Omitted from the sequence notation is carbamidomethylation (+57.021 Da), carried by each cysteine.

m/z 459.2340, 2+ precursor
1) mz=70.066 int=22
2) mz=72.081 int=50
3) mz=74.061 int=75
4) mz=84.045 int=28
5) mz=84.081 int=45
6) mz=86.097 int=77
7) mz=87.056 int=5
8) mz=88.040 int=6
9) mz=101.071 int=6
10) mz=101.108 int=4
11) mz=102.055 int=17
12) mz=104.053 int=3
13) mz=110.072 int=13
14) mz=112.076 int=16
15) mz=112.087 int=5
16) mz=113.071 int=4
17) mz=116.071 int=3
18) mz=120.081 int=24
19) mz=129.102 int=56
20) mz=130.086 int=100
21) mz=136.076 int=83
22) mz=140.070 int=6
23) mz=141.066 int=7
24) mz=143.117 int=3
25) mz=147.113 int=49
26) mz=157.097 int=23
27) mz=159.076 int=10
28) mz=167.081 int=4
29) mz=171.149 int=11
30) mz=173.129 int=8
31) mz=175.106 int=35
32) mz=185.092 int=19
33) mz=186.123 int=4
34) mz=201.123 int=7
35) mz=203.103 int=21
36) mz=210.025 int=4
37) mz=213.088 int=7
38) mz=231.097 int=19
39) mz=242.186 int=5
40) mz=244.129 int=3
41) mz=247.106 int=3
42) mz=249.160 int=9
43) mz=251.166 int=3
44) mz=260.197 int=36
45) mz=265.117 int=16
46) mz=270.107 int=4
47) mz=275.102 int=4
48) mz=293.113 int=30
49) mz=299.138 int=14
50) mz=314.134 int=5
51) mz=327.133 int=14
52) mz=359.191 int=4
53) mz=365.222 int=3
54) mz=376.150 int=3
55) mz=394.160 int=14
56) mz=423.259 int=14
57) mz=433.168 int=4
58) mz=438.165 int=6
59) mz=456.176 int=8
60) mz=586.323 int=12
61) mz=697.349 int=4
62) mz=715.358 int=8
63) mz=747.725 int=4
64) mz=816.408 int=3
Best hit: TTEYYLK
Chance of being right: 0.99
Calculated mass: 916.4542 Da
Mass error: -0.8 ppm
Matched intensity: 75%
Cleavages seen: 6 of 6
Protein: High molecular weight rhoptry protein 2 (RhopH2, C0H571)
Residues: 495-501
Species: Plasmodium falciparum
Ion assignments:
1) mz=70.066 int=22 "n/a"
2) mz=72.081 int=50 "n/a"
3) mz=74.061 int=75 "a1"
4) mz=84.045 int=28 "E-H2O immonium"
5) mz=84.081 int=45 "K-NH3 immonium"
6) mz=86.097 int=77 "L/I immonium"
7) mz=87.056 int=5 "n/a"
8) mz=88.040 int=6 "n/a"
9) mz=101.071 int=6 "n/a"
10) mz=101.108 int=4 "K immonium"
11) mz=102.055 int=17 "E immonium"
12) mz=104.053 int=3 "n/a"
13) mz=110.072 int=13 "n/a"
14) mz=112.076 int=16 "n/a"
15) mz=112.087 int=5 "n/a"
16) mz=113.071 int=4 "n/a"
17) mz=116.071 int=3 "n/a"
18) mz=120.081 int=24 "n/a"
19) mz=129.102 int=56 "y1-H2O"
20) mz=130.086 int=100 "y1-NH3"
21) mz=136.076 int=83 "Y immonium"
22) mz=140.070 int=6 "n/a"
23) mz=141.066 int=7 "n/a"
24) mz=143.117 int=3 "n/a"
25) mz=147.113 int=49 "y1"
26) mz=157.097 int=23 "n/a"
27) mz=159.076 int=10 "n/a"
28) mz=167.081 int=4 "n/a"
29) mz=171.149 int=11 "n/a"
30) mz=173.129 int=8 "n/a"
31) mz=175.106 int=35 "a2"
32) mz=185.092 int=19 "b2-H2O"
33) mz=186.123 int=4 "n/a"
34) mz=201.123 int=7 "n/a"
35) mz=203.103 int=21 "b2"
36) mz=210.025 int=4 "n/a"
37) mz=213.088 int=7 "TE-H2O internal"
38) mz=231.097 int=19 "TE internal"
39) mz=242.186 int=5 "y2-H2O"
40) mz=244.129 int=3 "n/a"
41) mz=247.106 int=3 "n/a"
42) mz=249.160 int=9 "n/a"
43) mz=251.166 int=3 "n/a"
44) mz=260.197 int=36 "y2"
45) mz=265.117 int=16 "EY-CO internal"
46) mz=270.107 int=4 "n/a"
47) mz=275.102 int=4 "EY-H2O internal"
48) mz=293.113 int=30 "EY internal"
49) mz=299.138 int=14 "YY-CO internal"
50) mz=314.134 int=5 "b3-H2O"
51) mz=327.133 int=14 "YY internal"
52) mz=359.191 int=4 "n/a"
53) mz=365.222 int=3 "n/a"
54) mz=376.150 int=3 "TEY-H2O internal"
55) mz=394.160 int=14 "TEY internal"
56) mz=423.259 int=14 "y3"
57) mz=433.168 int=4 "n/a"
58) mz=438.165 int=6 "EYY-H2O internal"
59) mz=456.176 int=8 "EYY internal"
60) mz=586.323 int=12 "y4"
61) mz=697.349 int=4 "y5-H2O"
62) mz=715.358 int=8 "y5"
63) mz=747.725 int=4 "n/a"
64) mz=816.408 int=3 "y6"

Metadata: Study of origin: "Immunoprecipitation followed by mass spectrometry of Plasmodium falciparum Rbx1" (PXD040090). The sample comes from Plasmodium falciparum 3D7. The sample: genotype: episomal PfRbx1-myc expression; treatment: Myc-Trap immunoprecipitation; extract: anti-Myc immunoprecipitate eluate. Protease: trypsin. Precursors were fragmented using HCD; instrument: Q Exactive HF.